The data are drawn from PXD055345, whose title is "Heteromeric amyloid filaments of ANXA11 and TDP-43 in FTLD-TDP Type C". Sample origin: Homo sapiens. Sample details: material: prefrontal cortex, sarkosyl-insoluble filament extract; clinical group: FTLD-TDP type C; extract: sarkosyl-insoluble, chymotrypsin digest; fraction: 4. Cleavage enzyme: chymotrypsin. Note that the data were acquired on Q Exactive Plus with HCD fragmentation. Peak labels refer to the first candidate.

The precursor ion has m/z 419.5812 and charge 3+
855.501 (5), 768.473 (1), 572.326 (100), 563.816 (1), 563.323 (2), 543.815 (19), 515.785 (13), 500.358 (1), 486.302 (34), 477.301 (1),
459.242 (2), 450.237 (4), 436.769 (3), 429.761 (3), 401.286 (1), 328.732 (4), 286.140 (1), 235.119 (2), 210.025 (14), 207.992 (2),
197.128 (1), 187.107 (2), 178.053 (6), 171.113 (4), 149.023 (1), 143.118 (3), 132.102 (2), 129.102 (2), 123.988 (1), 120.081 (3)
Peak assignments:
132.102 → y1
401.286 → y3
500.358 → y4
328.732 → y5 2+
436.769 → y7 2+
486.302 → y8 2+
543.815 → y9 2+
572.326 → y10 2+
171.113 → b2
286.140 → b3
563.323 → b10 2+
768.473 → y6-NH3
855.501 → y7-NH3
477.301 → y8-H2O 2+
563.816 → y10-NH3 2+
143.118 → a2
187.107 → VS internal
Top hit: LGDVSERVRIL
Reliability: 0.99
Modified residues: none | Monoisotopic mass: 1255.7248 Da | Precursor error: -2.4 ppm | Source protein: Coatomer subunit alpha (COPA, P53621) | Position in protein: 739-749 | Protein's organism: Homo sapiens | Residues the ladder does not order: S5-E6, R9-I10